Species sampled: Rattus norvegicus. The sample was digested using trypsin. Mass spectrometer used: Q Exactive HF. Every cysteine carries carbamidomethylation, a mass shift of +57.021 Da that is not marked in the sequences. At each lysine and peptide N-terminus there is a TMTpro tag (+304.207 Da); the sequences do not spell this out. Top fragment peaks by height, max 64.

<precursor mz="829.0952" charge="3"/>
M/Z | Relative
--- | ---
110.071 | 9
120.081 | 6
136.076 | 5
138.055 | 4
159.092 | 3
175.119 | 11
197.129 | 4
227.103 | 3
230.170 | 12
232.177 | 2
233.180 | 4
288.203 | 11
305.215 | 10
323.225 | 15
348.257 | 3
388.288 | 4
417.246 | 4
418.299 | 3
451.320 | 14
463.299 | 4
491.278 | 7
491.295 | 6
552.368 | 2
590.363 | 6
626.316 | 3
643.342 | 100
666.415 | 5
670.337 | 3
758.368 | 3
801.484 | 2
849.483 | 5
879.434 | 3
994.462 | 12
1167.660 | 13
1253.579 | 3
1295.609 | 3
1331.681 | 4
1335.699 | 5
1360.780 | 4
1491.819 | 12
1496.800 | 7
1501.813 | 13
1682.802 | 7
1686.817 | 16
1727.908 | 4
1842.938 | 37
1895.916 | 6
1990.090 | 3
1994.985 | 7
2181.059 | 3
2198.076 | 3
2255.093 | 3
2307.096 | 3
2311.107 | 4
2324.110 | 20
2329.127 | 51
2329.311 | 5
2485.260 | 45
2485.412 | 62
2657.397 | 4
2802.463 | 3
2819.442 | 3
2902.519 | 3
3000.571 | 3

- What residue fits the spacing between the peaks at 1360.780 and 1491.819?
  The observed gap, 131.039, agrees with the residue mass of methionine (M), 131.040.

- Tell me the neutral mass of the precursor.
  Neutral mass: 2484.264 Da; formula: (m/z − 1.00728) × 3.

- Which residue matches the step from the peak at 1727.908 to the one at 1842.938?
  The gap equals 115.030 and corresponds to aspartate (D), which has a residue mass of 115.027.

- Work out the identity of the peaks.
  W immonium 159.092, y1 175.119, y2 288.203, whole tag 305.215, y3 417.246, a1 463.299, b1 491.295, b2 590.363, y5-NH3 626.316, y5 643.342, y6 758.368, b4 879.434, b5 994.462, b8 1295.609, y9 1360.780, y10 1491.819, b9 1727.908, b10 1842.938, y13 1895.916, y14 1994.985, b13-NH3 2181.059, b13 2198.076, p 2485.260

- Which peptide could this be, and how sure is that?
  WVCEDMGLKDPEELR
Reliability: secure

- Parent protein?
  Transmembrane protein 132A (Tmem132a, Q80WF4), residues 997 to 1011 (other genes whose proteins hold it: 1).

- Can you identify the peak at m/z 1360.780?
  The annotation at m/z 1360.780 is y9, which stands for the last 9 residues (GLKDPEELR), charge 1+.

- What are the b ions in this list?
  b1, b2, b4, b5, b8, b9, b10 and b13.

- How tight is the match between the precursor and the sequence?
  Error in ppm: 0.0 (calculated m/z 829.0952).